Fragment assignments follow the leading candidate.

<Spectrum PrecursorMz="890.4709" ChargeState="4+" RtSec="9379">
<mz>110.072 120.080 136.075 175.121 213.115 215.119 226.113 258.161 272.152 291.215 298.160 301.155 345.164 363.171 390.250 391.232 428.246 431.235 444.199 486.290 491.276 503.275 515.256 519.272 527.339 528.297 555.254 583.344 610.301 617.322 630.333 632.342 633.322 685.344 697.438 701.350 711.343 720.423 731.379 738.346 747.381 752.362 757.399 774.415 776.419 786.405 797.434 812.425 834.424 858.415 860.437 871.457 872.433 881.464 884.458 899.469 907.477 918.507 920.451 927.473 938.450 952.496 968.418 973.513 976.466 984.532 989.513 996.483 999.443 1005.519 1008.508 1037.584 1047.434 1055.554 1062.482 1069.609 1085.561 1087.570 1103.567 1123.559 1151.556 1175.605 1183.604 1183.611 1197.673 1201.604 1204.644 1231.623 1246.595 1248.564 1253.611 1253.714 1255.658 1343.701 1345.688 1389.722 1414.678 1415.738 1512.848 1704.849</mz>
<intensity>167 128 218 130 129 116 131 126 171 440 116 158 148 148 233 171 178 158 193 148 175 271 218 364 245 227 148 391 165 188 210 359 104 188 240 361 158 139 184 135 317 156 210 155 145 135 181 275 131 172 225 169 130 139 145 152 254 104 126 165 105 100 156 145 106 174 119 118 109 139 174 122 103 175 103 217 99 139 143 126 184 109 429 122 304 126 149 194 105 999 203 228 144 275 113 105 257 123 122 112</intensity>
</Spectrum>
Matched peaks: {"Imm-H": 110.072, "Imm-F": 120.080, "y1": 291.215, "y6-NH3++": 390.250, "a3": 491.276, "b3": 519.272, "y3": 527.339, "y5": 697.438, "b5": 747.381, "b6-CH4SO": 812.425, "b6-H2O": 858.415, "b7": 989.513, "y9": 1069.609, "b8-H2O": 1085.561, "b8": 1103.567, "y11": 1197.673, "b9": 1231.623, "y14": 1512.848}
Hits: {"[iTRAQ4plex]-M[Oxidation]NIIDEINQEQMQSVLPAFGAGDTVAVHVK[iTRAQ4plex]": "80%", "[iTRAQ4plex]-MNIIDEINQEQM[Oxidation]QSVLPAFGAGDTVAVHVK[iTRAQ4plex]": "10%"}
The site of the modification is ambiguous.
Protein match: Large ribosomal subunit protein bL19 (rplS, B5EPC7)

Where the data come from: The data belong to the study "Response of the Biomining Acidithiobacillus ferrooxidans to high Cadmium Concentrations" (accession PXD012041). Derived from Acidithiobacillus ferrooxidans ATCC 53993. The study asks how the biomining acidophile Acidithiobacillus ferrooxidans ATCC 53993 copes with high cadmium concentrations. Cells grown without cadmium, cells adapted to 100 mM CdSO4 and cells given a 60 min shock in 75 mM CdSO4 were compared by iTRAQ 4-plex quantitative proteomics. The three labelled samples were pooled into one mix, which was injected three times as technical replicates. The sample: strain: ATCC 53993; material: cells; itraq mix: control (114), adapted to 100 mM CdSO4 (115), 60 min shock in 75 mM CdSO4 (116). Protein cleavage by trypsin. Instrument | TripleTOF 5600.